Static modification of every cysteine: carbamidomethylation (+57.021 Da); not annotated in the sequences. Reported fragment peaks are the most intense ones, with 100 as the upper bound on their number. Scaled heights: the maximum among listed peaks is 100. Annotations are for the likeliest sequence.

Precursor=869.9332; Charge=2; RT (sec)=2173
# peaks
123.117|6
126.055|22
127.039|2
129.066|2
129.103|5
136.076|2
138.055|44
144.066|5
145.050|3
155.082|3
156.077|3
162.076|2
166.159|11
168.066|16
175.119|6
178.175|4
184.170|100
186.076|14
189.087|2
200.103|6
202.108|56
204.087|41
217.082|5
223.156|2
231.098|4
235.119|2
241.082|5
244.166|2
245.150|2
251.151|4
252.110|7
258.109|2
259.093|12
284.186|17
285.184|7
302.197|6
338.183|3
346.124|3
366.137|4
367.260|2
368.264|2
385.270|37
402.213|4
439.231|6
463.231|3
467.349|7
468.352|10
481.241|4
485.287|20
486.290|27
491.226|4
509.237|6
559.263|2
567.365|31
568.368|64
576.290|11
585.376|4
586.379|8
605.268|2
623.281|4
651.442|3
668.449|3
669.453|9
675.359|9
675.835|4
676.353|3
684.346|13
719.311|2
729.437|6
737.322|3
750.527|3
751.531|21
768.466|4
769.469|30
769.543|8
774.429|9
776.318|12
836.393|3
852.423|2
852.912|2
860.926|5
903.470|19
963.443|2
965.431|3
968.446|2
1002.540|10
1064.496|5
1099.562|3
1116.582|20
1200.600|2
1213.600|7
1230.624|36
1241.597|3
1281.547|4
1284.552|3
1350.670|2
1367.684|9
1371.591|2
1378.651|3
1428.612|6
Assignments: 136.08 is imm. Y; 175.12 is y1; 231.10 is a2; 241.08 is b2-H2O; 259.09 is b2; 338.18 is y2; 439.23 is y3; 481.24 is a4; 491.23 is b4-H2O; 509.24 is b4; 559.26 is y4-NH3; 576.29 is y4; 605.27 is b5-H2O; 623.28 is b5; 675.36 is y5; 675.84 is y11-NH3++; 684.35 is y11++; 719.31 is b6-H2O; 737.32 is b6; 774.43 is y6; 836.39 is b7; 860.93 is prec-H2O++; 903.47 is y7; 965.43 is b8; 1002.54 is y8; 1064.50 is b9; 1099.56 is y9-NH3; 1116.58 is y9; 1213.60 is y10-NH3; 1230.62 is y10; 1367.68 is y11
Possible identities:
* EEIHNNVEVVHTYR - confident
Modified residues: none; Elemental formula: C75H115N23O25; Theoretical neutral mass: 1737.8434 Da; Explained intensity: 23%; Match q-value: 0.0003; Neutral mass: 1737.852 Da

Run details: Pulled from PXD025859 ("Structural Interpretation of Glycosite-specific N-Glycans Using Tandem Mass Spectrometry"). Sample details: organism: Mus musculus; material: brain; treatment: sialidase. Digestion of the proteins employed trypsin. MS2 spectra: HCD, acquired on Orbitrap Fusion Lumos.